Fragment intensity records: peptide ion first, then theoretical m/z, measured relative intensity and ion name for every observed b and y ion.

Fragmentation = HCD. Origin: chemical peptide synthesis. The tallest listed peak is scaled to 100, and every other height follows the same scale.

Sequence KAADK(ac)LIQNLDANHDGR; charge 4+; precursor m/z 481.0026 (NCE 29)
add_peak(175.119, 4) = y1
add_peak(200.139, 14) = b2
add_peak(232.140, 35) = y2
add_peak(242.617, 4) = y4 2+
add_peak(271.176, 2) = b3
add_peak(278.658, 17) = b5 2+
add_peak(299.638, 6) = y5 2+
add_peak(335.157, 15) = y6 2+
add_peak(335.200, 5) = b6 2+
add_peak(347.167, 13) = y3
add_peak(386.203, 7) = b4
add_peak(392.670, 25) = y7 2+
add_peak(418.206, 2) = y11 3+
add_peak(449.212, 21) = y8 2+
add_peak(484.226, 15) = y4
add_peak(506.234, 43) = y9 2+
add_peak(556.309, 81) = b5
add_peak(570.263, 32) = y10 2+
add_peak(598.269, 16) = y5
add_peak(626.805, 18) = y11 2+
add_peak(669.393, 100) = b6
add_peak(782.477, 18) = b7
add_peak(784.333, 40) = y7
add_peak(897.417, 14) = y8
add_peak(1011.460, 12) = y9

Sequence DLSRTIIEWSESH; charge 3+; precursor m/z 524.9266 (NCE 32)
add_peak(156.077, 67) = y1
add_peak(229.118, 15) = b2
add_peak(243.109, 48) = y2
add_peak(287.153, 4) = b5 2+
add_peak(323.135, 8) = y5 2+
add_peak(343.695, 7) = b6 2+
add_peak(372.151, 17) = y3
add_peak(459.183, 71) = y4
add_peak(464.759, 2) = b8 2+
add_peak(472.251, 7) = b4
add_peak(573.299, 35) = b5
add_peak(645.263, 60) = y5
add_peak(672.831, 43) = y11 2+
add_peak(686.383, 100) = b6
add_peak(774.305, 36) = y6
add_peak(799.467, 44) = b7
add_peak(887.389, 7) = y7
add_peak(928.510, 43) = b8

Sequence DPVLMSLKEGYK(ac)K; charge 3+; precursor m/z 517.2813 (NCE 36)
add_peak(147.113, 100) = y1
add_peak(213.087, 58) = b2
add_peak(312.155, 13) = b3
add_peak(317.218, 64) = y2
add_peak(425.239, 13) = b4
add_peak(497.782, 41) = y8 2+
add_peak(537.303, 54) = y4
add_peak(563.302, 55) = y9 2+
add_peak(619.844, 50) = y10 2+
add_peak(666.346, 70) = y5
add_peak(669.378, 16) = y11 2+
add_peak(794.441, 79) = y6
add_peak(907.525, 12) = y7
add_peak(994.557, 68) = y8
add_peak(1125.597, 49) = y9

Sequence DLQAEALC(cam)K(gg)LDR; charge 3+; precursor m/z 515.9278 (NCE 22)
add_peak(175.119, 5) = y1
add_peak(229.118, 30) = b2
add_peak(290.146, 4) = y2
add_peak(323.188, 4) = y4 2+
add_peak(357.177, 14) = b3
add_peak(403.203, 7) = y5 2+
add_peak(428.214, 4) = b4
add_peak(459.745, 8) = y6 2+
add_peak(495.263, 14) = y7 2+
add_peak(559.785, 13) = y8 2+
add_peak(595.303, 100) = y9 2+
add_peak(628.294, 5) = b6
add_peak(645.368, 8) = y4
add_peak(659.333, 98) = y10 2+
add_peak(805.398, 12) = y5
add_peak(918.483, 5) = y6
add_peak(989.520, 3) = y7

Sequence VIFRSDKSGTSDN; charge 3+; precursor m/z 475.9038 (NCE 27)
add_peak(133.061, 29) = y1
add_peak(213.160, 14) = b2
add_peak(248.088, 4) = y2
add_peak(516.329, 1) = b4
add_peak(533.742, 1) = y10 2+
add_peak(546.296, 1) = b10 2+
add_peak(607.276, 100) = y11 2+
add_peak(647.325, 61) = b12 2+
add_peak(663.818, 40) = y12 2+
add_peak(718.388, 3) = b6
add_peak(846.483, 3) = b7